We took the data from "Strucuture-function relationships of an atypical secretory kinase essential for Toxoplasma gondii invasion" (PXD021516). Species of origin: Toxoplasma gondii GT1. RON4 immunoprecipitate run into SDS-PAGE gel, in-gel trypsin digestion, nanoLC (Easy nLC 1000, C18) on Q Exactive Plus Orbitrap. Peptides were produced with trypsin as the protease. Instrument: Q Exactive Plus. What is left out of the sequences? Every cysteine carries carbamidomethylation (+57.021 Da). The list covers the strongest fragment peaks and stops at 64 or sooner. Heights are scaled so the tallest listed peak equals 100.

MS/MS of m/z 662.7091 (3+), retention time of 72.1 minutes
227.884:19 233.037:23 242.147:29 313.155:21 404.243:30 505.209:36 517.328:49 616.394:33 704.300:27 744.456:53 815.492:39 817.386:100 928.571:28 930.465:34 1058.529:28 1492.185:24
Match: APFMEQLLQLAQVLGTVK
Est. probability: 0.99
Mods: none
Molecular formula: C91H152N22O25S
Theoretical neutral mass: 1985.1020 Da
Precursor error: +1.8 ppm
Intensity explained: 85%
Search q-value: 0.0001
Species: Toxoplasma gondii
Order not fixed by the main ion series: A1-Q6, G15-K18
Fragment assignments:
- 817.386: b7+
- 744.456: y7+
- 517.328: y5+
- 815.492: y8+
- 505.209: internal-PFME
- 930.465: b8+
- 616.394: y6+
- 404.243: y4+
- 242.147: internal-QL
- 928.571: y9+
- 1058.529: b9+
- 704.300: b6+